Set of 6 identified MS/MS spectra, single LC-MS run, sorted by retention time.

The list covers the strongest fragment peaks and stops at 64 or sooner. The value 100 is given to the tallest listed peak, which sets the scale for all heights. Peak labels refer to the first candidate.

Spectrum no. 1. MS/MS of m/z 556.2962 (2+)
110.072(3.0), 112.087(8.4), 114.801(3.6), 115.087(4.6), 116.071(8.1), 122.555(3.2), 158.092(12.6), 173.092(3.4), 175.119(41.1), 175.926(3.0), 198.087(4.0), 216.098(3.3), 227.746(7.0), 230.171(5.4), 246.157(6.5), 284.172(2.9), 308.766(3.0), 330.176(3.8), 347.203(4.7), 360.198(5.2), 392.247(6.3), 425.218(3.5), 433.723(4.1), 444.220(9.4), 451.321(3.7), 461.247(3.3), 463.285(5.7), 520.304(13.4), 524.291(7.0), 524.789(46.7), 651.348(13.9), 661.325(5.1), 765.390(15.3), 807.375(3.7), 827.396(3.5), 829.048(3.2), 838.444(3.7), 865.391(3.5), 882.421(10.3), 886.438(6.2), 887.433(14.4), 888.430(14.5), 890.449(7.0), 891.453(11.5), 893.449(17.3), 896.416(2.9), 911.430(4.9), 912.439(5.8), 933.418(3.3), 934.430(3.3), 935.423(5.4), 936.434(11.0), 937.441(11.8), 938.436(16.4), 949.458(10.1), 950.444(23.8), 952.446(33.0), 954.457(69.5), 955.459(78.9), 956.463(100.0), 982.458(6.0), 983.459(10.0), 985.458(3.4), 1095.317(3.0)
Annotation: 175.119: y1 +R, 246.157: y2 +A, 347.203: y3 +T, 461.247: y4 +N, 392.247: b1 +(tmtpro)-S, 463.285: b2 +A, 520.304: b3 +G, 651.348: b4 +M, 765.390: b5 +N, 158.092: y1-17, 330.176: y3-17, 444.220: y4-17, 112.087: immonium R-17
Assignment: (tmtpro)-SAGMNTAR (almost certain, 99%)
Calculated monoisotopic mass: 1110.5776 Da | Matched intensity: 19% | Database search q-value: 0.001 | Protein match: Tryptophan--tRNA ligase, mitochondrial (WARS2, Q9UGM6) | Location: 294-301

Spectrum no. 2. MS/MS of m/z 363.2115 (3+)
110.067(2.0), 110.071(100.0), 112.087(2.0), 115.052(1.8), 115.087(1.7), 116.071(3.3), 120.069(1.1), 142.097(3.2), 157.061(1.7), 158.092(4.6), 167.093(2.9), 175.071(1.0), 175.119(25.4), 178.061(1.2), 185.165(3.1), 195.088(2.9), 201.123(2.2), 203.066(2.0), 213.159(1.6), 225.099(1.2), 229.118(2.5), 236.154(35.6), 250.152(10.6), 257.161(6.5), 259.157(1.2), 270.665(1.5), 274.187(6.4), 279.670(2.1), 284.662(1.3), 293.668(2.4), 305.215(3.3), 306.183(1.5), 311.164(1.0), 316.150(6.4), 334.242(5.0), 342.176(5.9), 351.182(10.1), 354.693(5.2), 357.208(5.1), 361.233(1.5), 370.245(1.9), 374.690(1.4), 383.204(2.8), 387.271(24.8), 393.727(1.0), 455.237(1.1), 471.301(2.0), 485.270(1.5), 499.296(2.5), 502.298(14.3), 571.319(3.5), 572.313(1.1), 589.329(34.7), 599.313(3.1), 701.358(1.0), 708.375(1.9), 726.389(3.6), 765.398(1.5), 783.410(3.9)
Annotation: 175.119: y1 +R, 274.187: y2 +V, 387.271: y3 +L, 502.298: y4 +D, 589.329: y5 +S, 726.389: y6 +H, 499.296: b2 +(tmtpro)-GH, 250.152: b2^2, 293.668: b3^2 +S, 701.358: b4 +D, 351.182: b4^2, 158.092: y1-17, 257.161: y2-17, 370.245: y3-17, 485.270: y4-17, 571.319: y5-18, 708.375: y6-18, 354.693: y6-18^2, 284.662: b3-18^2, 342.176: b4-18^2, 334.242: a1, 471.301: a2, 357.208: parent-18^3, 175.071: internal SD-28, 185.165: internal LV-28, 201.123: internal DL-28, 203.066: internal SD, 213.159: internal LV, 225.099: internal HS, 229.118: internal DL, 316.150: internal SDL, 110.071: immonium H, 112.087: immonium R-17, 305.215: whole tag
Assignment: (tmtpro)-GHSDLVR (almost certain, 99%)
Calculated monoisotopic mass: 1086.6106 Da | Matched intensity: 79% | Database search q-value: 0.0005 | Protein match: Ribosome biogenesis protein BOP1 (BOP1, Q14137) | Location: 411-417

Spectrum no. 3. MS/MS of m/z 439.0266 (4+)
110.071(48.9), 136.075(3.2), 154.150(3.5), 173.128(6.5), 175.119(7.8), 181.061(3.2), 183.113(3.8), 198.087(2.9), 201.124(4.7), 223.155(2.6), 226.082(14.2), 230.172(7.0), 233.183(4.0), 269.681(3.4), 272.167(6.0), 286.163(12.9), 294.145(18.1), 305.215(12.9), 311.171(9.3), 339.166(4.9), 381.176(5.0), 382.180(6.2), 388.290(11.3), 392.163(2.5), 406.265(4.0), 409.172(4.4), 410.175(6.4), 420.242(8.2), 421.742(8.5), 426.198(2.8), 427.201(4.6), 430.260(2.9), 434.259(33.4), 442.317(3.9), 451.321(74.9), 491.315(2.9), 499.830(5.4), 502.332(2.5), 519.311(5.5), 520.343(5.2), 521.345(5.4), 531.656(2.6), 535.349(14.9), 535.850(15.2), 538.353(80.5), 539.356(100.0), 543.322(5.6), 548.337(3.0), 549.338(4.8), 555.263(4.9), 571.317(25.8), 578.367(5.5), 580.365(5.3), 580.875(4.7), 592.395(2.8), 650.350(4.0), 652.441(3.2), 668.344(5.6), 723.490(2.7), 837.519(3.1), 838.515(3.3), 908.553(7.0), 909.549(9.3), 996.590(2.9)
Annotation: 451.321: y1 +K(tmtpro), 442.317: y2^2 +K(tmtpro), 499.830: y3^2 +D, 535.349: y4^2 +A, 434.259: b1 +(tmtpro)-E, 571.317: b2 +H, 286.163: b2^2, 491.315: y3-17^2, 406.265: a1, 543.322: a2, 110.071: immonium H, 305.215: whole tag, 535.850: y4^2+i
Assignment: (tmtpro)-EHIADK(tmtpro)K(tmtpro) (almost certain, 99%)
Calculated monoisotopic mass: 1752.0716 Da | Matched intensity: 37% | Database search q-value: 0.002 | Protein match: Glycerol-3-phosphate acyltransferase 3 (GPAT3, Q53EU6) | Location: 288-294

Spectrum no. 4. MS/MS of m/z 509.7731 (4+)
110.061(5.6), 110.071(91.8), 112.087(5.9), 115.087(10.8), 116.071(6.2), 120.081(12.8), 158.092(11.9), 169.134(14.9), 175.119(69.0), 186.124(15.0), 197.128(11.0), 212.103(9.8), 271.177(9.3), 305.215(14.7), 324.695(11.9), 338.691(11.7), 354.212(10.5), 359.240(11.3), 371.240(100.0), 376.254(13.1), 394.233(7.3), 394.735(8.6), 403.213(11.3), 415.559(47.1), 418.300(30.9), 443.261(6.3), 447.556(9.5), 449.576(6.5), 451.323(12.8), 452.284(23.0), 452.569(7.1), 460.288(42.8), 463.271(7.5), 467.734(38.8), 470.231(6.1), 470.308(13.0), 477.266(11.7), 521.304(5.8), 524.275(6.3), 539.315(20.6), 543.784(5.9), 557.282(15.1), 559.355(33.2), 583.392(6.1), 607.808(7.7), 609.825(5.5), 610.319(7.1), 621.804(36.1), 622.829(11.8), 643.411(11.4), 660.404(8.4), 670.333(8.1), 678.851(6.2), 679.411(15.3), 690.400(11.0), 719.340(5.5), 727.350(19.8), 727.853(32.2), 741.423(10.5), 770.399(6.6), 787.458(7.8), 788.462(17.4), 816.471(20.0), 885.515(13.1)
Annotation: 175.119: y1 +R, 371.240: y3 +PV, 186.124: y3^2, 470.308: y4 +V, 583.392: y5 +L, 452.284: b1 +(tmtpro)-F, 679.411: b3 +IN, 816.471: b4 +H, 477.266: b5^2 +H, 557.282: b6^2 +C(cam), 621.804: b7^2 +E, 670.333: b8^2 +P, 727.350: b9^2 +N, 158.092: y1-17, 354.212: y3-17, 727.853: y12-17^2, 169.134: internal VP-28, 197.128: internal VP, 212.103: internal PN, 521.304: internal PNLVP, 110.071: immonium H, 112.087: immonium R-17, 120.081: immonium F, 305.215: whole tag
Assignment: (tmtpro)-FINHHC(cam)EPNLVPVR (highly likely, 90%)
Calculated monoisotopic mass: 2035.0746 Da | Matched intensity: 53% | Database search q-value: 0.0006 | Protein match: Histone-lysine N-methyltransferase EHMT1 (EHMT1, Q9H9B1) | Location: 1198-1211

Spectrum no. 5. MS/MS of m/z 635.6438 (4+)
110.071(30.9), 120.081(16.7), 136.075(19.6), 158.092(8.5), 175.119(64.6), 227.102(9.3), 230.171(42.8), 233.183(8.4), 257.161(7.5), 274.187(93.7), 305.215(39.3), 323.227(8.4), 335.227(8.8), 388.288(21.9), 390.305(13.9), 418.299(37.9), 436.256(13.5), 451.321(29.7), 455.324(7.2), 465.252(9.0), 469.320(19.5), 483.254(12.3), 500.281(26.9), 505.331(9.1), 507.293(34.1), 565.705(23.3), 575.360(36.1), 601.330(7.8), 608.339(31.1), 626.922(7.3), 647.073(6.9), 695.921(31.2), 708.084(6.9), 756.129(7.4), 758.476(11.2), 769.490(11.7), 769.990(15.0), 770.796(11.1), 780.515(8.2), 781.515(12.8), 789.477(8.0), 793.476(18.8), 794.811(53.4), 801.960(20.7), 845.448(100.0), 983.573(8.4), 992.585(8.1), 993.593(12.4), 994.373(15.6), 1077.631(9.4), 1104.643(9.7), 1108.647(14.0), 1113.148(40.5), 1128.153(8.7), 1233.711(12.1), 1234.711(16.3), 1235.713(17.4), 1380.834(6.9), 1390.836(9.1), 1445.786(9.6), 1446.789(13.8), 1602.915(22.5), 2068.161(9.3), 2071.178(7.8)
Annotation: 175.119: y1 +R, 274.187: y2 +V, 500.281: y4 +PE, 601.330: y5 +T, 845.448: y7 +PF, 1390.836: y9 +LK(tmtpro), 695.921: y9^2, 1602.915: y11 +PD, 801.960: y11^2, 708.084: y13^3 +SK(tmtpro), 418.299: b1 +(tmtpro)-I, 505.331: b2 +S, 469.320: b3^2 +K(tmtpro), 575.360: b5^2 +PD, 565.705: b7^3 +LK(tmtpro), 647.073: b9^3 +PF, 756.129: b12^3 +TPE, 158.092: y1-17, 257.161: y2-17, 483.254: y4-17, 390.305: a1, 227.102: internal PE, 758.476: internal K(tmtpro)PDL, 120.081: immonium F, 305.215: whole tag
Assignment: (tmtpro)-ISK(tmtpro)PDLK(tmtpro)PFTPEVR (almost certain, 99%)
Calculated monoisotopic mass: 2538.5355 Da | Matched intensity: 50% | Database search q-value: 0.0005 | Protein match: Microtubule-associated protein 1A (MAP1A, P78559) | Location: 459-472

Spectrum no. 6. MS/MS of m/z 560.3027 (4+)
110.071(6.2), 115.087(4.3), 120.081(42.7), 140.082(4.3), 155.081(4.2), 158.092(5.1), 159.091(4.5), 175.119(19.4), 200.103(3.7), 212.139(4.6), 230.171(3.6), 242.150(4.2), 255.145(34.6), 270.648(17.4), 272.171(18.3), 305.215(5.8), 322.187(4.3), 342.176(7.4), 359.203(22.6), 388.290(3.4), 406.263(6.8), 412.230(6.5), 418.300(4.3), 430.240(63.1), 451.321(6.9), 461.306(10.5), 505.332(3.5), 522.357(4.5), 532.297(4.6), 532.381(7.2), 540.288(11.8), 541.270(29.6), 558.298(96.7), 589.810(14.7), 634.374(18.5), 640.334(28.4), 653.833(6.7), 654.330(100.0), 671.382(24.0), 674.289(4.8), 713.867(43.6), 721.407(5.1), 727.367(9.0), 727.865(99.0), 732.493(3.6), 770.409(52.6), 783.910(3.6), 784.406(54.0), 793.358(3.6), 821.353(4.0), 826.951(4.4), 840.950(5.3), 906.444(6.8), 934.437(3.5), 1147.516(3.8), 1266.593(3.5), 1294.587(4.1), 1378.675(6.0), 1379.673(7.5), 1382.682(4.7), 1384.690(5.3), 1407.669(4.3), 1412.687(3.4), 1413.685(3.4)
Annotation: 175.119: y1 +R, 272.171: y2 +P, 359.203: y3 +S, 430.240: y4 +A, 558.298: y5 +Q, 671.382: y6 +I, 406.263: b1 +(tmtpro)-T, 634.374: b3 +LD, 721.407: b4 +S, 532.297: b6^2 +WR, 589.810: b7^2 +D, 654.330: b8^2 +E, 727.865: b9^2 +F, 784.406: b10^2 +L, 840.950: b11^2 +I, 158.092: y1-17, 255.145: y2-17, 342.176: y3-17, 412.230: y4-18, 540.288: y5-18, 541.270: y5-17, 270.648: y5-18^2, 200.103: internal QA, 242.150: internal IQ, 120.081: immonium F, 159.091: immonium W, 305.215: whole tag
Assignment: (tmtpro)-TLDSWRDEFLIQASPR (almost certain, 99%)
Calculated monoisotopic mass: 2237.1765 Da | Matched intensity: 71% | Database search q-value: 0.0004 | Protein match: Ras-related protein Rab-7a (RAB7A, P51149) | Location: 98-113

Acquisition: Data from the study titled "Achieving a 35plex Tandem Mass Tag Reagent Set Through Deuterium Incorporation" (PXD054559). The sample was obtained from Homo sapiens. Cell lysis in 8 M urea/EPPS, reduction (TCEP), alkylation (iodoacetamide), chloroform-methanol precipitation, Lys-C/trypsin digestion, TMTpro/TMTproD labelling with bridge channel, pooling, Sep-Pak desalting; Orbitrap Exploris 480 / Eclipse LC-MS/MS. Recorded for this sample: material: cells. Enzyme: trypsin. The spectra were recorded with HCD fragmentation.